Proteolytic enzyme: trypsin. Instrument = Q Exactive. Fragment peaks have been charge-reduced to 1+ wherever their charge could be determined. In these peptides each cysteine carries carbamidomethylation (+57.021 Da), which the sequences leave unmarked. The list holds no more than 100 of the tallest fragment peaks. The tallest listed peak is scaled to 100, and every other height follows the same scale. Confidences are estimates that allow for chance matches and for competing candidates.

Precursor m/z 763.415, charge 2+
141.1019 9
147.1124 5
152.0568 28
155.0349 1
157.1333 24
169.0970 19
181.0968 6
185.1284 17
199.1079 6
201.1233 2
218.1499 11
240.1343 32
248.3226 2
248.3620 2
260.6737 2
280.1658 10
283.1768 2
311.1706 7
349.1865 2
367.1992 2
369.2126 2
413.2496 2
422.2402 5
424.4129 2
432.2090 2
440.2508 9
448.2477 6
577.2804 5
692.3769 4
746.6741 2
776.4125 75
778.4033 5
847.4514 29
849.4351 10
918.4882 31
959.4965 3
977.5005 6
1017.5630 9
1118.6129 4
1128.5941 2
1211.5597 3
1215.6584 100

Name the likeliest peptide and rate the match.
1) AAPAPTVAAPASSSVTK 0.99

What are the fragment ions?
- internal-AP-CO, 141.1019
- y1, 147.1124
- internal-AP, 169.0970
- internal-PT-H2O, 181.0968
- internal-PT, 199.1079
- internal-TV, 201.1233
- b3, 240.1343
- a4, 283.1768
- b4, 311.1706
- internal-PAPT, 367.1992
- internal-APTV, 369.2126
- internal-PTVAA, 440.2508
- y15²⁺, 692.3769
- y8, 776.4125
- y11, 1017.5630
- y12, 1118.6129
- y13, 1215.6584

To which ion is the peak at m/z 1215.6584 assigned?
Peak at m/z 1215.6584, assigned y13: the last 13 residues (PTVAAPASSSVTK), charge 1+.

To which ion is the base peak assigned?
The peak at m/z 1215.6584 is assigned to y13, which represents the last 13 residues (PTVAAPASSSVTK), charge 1+.

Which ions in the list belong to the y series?
y1, y8, y11, y12, y13 and y15.